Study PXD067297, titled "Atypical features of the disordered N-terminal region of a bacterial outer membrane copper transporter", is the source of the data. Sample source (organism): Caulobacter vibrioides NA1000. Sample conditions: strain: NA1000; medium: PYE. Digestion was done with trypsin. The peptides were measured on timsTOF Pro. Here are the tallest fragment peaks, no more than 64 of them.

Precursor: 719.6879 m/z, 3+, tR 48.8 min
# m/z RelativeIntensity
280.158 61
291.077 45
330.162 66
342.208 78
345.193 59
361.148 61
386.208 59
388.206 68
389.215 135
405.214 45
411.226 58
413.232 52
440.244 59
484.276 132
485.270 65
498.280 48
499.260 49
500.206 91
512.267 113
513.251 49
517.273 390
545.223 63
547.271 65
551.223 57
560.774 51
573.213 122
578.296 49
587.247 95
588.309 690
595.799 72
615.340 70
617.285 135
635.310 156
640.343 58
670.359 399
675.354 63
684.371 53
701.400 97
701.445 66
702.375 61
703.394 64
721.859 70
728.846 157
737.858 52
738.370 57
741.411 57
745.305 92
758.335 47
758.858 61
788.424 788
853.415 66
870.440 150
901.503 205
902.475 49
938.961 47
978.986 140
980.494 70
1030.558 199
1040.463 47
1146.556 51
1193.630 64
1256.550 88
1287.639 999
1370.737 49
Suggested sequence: AEPLTTAWPC(cam)EISLAQVDR
P(correct): 0.90
Modifications: carbamidomethylation on C10; Chemical formula: C94H149N25O31S; Monoisotopic mass: 2156.0572 Da; Mass error: -7.1 ppm; Share of listed intensity explained: 68%; Source protein: DNA-binding protein (CCNA_01430, A0A0H3C6I2); Protein positions: 2-20; Order taken from the database: A1-E2, P3-L4, T6-W8, V17-R19
Annotated peaks:
386.208: y7-NH3²⁺
389.215: y3
411.226: b4
484.276: a5
499.260: y4-H2O
512.267: b5
517.273: y4
573.213: internal-WPC(cam)E
587.247: internal-PC(cam)EIS
588.309: y5
595.799: y10²⁺
635.310: y11-H2O²⁺
670.359: internal-PLTTAW
684.371: y6-NH3
701.400: y6
728.846: y12-NH3²⁺
788.424: y7
870.440: b8
901.503: y8
978.986: y17²⁺
1030.558: y9
1256.550: b11
1287.639: y11